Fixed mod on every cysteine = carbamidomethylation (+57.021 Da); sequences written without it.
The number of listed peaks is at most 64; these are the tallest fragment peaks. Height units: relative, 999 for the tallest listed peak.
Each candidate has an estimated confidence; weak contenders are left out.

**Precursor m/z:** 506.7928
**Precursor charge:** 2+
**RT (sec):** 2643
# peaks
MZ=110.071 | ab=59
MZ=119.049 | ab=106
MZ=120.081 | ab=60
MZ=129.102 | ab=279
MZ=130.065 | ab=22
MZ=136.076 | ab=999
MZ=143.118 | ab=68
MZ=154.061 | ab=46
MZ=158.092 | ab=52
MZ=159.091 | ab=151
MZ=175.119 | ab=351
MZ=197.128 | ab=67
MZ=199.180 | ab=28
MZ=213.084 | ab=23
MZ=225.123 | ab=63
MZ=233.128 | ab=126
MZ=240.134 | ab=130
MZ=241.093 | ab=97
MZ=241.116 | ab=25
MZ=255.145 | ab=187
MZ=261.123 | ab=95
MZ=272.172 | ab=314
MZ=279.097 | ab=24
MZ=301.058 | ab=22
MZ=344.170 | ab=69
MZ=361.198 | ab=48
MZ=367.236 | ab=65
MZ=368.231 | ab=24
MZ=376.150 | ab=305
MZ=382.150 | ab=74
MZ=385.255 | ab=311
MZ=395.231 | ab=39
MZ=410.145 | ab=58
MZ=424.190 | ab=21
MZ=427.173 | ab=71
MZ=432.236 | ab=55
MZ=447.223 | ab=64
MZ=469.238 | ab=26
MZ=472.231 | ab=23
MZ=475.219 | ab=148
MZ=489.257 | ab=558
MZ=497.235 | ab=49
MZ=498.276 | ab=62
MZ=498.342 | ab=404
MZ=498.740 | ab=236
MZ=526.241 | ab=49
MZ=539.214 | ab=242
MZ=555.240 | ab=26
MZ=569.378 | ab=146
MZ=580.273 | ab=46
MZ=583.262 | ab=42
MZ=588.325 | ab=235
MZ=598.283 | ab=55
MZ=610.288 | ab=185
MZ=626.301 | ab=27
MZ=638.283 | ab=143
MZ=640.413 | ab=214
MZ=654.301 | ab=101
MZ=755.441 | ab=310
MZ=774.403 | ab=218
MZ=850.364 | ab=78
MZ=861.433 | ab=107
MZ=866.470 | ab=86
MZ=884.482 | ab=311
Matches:
1. KEDAALLPR | 99%
Modified residues: none | Formula: C44H77N13O14 | Monoisotopic mass: 1011.5713 Da | Error: -0.2 ppm | Intensity explained: 34% | Protein: Killer cell lectin-like receptor subfamily G member 2 (KLRG2, A4D1S0) | Species: Homo sapiens | Residues whose order the peaks leave open: none
Explained peaks:
158.09 y1-NH3+
175.12 y1+
240.13 b2-H2O+
241.12 b2-NH3+
255.15 y2-NH3+
272.17 y2+
368.23 y3-NH3+
385.26 y3+
497.24 b5-H2O+
498.28 precursor-NH3++
498.34 y4+
569.38 y5+
640.41 y6+
755.44 y7+
866.47 y8-H2O+
884.48 y8+

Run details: Sample origin: Homo sapiens. Fragmentation: HCD.